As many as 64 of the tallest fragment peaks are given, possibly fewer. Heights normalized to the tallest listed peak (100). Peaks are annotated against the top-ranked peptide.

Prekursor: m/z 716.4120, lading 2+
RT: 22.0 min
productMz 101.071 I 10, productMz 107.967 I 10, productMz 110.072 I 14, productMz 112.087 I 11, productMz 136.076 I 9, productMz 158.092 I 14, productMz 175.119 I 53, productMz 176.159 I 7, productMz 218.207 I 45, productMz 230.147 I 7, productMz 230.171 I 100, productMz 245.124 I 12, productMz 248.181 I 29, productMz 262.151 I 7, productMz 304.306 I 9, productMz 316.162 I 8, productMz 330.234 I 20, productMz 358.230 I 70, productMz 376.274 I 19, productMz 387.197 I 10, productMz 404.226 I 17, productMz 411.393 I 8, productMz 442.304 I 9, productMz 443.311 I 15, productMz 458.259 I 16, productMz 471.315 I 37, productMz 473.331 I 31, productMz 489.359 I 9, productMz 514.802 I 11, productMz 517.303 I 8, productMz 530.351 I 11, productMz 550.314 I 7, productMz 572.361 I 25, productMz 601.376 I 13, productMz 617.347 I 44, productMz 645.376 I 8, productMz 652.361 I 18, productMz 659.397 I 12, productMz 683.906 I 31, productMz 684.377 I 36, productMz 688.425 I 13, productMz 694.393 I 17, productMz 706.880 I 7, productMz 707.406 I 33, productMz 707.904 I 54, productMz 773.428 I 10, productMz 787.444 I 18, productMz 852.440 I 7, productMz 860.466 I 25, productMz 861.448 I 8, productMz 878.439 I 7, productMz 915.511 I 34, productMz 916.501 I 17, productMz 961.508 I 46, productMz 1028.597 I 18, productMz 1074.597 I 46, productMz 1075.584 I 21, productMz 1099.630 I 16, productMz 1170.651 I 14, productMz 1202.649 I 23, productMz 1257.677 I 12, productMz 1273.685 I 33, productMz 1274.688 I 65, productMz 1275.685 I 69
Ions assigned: y1 +R at 175.12, y2 +S at 262.15, y4 +AA at 404.23, y5 +L at 517.30, y6 +Q at 645.38, y7 +Q at 773.43, y8 +S at 860.47, y9 +T at 961.51, y10 +L at 1074.60, b1 +[+229.1629]-Q at 358.23, b2 +L at 471.32, b3 +T at 572.36, b4 +S at 659.40, b5 +Q at 787.44, b6 +Q at 915.51, b7 +L at 1028.60, b8 +A at 1099.63, b9 +A at 1170.65, y1-NH3 at 158.09, y2-NH3 at 245.12, y3-NH3 at 316.16, y4-NH3 at 387.20, a1 at 330.23, a2 at 443.31, precursor-H2O^2+ at 707.41, precursor-NH3^2+ at 707.90, immonium Q at 101.07, immonium R-NH3 at 112.09, cleaved tag at 230.17
Ranked matches:
1) [+229.1629]-QLTSQQLAASR (99%)
Molecular formula: C57[13C]4H107N18[15N]O20 | Explained intensity: 52% | Backbone bonds with an ion: 10 of 10 | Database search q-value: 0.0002 | Precursor neutral mass: 1430.809 Da

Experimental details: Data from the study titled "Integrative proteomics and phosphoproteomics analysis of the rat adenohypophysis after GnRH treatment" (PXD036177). The biological source of the sample is Rattus norvegicus. Recorded for this sample: material: adenohypophysis; multiplexed conditions: negative control and GnRH (gonadorelin) treated. Peptides were generated by digestion with trypsin. Peptides were fragmented with HCD and the spectra were recorded on Q Exactive HF.